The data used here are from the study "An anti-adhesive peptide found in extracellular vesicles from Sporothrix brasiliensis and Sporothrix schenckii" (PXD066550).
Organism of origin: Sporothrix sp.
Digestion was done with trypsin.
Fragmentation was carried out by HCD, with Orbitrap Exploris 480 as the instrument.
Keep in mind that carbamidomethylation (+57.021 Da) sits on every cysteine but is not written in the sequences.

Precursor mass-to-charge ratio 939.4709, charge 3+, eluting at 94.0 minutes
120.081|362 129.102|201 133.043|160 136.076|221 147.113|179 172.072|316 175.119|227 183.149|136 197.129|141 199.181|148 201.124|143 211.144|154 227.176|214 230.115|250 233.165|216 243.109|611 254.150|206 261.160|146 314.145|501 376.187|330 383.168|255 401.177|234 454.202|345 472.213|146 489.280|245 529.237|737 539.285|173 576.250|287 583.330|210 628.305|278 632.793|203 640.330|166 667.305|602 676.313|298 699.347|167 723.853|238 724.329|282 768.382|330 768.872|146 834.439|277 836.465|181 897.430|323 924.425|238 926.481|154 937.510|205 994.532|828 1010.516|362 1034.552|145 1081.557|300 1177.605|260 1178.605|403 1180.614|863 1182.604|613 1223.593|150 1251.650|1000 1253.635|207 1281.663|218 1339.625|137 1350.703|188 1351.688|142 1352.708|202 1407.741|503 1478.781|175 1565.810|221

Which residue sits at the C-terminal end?
Residue: lysine (K).

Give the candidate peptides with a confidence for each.
CPTDLHPMAQLSLAVTALEQTSSFAK
P(correct): 0.99

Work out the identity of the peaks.
y1 at 147.113, y5 at 539.285, y6 at 640.330, y7 at 768.382, y8 at 897.430, y9 at 1010.516, y10 at 1081.557, y11 at 1182.604, y12 at 1281.663, y13 at 1352.708, b10^2 at 576.250, b11^2 at 632.793, b12^2 at 676.313, y1-H2O at 129.102, y2-NH3 at 201.124, y7-NH3^2 at 376.187, b12-H2O^2 at 667.305, b13-H2O^2 at 723.853, b13-NH3^2 at 724.329, a1 at 133.043, imm F at 120.081

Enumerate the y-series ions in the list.
y1, y5, y6, y7, y8, y9, y10, y11, y12 and y13.

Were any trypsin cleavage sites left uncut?
Zero.

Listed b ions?
b10, b11 and b12.